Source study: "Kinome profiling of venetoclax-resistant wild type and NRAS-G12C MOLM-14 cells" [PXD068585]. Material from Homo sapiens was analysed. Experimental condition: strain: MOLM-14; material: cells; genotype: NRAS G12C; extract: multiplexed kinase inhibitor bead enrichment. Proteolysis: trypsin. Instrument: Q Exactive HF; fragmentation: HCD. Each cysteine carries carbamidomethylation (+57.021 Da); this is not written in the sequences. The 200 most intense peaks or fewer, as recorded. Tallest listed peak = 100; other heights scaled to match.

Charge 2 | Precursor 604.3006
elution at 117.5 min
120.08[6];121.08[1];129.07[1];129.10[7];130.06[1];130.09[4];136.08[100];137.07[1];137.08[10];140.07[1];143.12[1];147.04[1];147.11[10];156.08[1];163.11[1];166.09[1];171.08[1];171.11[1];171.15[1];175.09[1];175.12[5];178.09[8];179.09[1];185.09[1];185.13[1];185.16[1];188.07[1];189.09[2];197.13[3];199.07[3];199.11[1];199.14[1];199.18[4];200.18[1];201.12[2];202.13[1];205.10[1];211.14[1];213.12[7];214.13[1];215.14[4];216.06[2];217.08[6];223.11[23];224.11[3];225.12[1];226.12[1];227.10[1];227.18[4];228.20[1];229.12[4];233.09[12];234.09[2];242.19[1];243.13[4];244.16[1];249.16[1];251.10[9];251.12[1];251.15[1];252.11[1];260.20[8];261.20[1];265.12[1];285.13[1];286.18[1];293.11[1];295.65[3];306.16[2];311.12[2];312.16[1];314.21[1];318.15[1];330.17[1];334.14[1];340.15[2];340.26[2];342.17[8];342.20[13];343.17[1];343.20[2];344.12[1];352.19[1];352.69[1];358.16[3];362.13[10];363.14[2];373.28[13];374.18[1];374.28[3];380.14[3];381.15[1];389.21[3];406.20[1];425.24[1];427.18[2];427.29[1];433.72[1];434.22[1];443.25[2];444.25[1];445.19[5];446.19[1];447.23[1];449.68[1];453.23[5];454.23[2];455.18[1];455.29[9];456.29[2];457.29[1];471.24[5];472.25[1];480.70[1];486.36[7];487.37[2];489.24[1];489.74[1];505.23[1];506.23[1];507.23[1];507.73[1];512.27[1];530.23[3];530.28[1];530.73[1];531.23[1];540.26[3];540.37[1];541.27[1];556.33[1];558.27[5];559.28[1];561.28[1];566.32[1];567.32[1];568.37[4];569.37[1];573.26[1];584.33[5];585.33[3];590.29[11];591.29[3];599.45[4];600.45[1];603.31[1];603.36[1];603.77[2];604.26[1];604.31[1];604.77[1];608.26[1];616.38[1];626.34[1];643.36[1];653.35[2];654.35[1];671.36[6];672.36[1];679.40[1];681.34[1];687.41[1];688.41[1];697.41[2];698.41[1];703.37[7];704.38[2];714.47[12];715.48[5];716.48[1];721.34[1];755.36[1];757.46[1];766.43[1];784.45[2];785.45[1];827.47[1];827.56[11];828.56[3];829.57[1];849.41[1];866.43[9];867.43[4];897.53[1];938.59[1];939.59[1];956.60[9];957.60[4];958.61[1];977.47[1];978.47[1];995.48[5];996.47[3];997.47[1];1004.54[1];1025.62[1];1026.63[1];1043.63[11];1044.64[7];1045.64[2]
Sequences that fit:
* [+42.0106]-GLEYLHFMR - strong
Elemental formula: C56H82N14O14S
Monoisotopic mass: 1206.5856 Da
Cleavages seen: 7 of 8
Precursor neutral mass: 1206.587 Da
Order not fixed by the main ion series: G1-L2
Interpreted peaks: 136.08 Y immonium; 590.29 y4; 137.08 Y immonium+i; 866.43 y6; 342.17 b3; 213.12 b2; 703.37 y5; 120.08 F immonium; 453.23 y3; 995.48 y7; 175.12 y1; 867.43 y6+i; 295.65 y4^2; 591.29 y4+i; 996.47 y7+i; 704.38 y5+i; 306.16 y2; 454.23 y3+i; 343.17 b3+i; 433.72 y6^2; 573.26 y4-17; 505.23 b4; 352.19 y5^2; 214.13 b2+i; 977.47 y7-18; 978.47 y7-18+i; 489.24 y7-18^2; 997.47 y7+2i; 185.13 a2; 352.69 y5^2+i; 434.22 y6^2+i; 506.23 b4+i; 489.74 y7-18^2+i; 849.41 y6-17; 121.08 F immonium+i; 561.28 internal-YLHF; 406.20 internal-LEY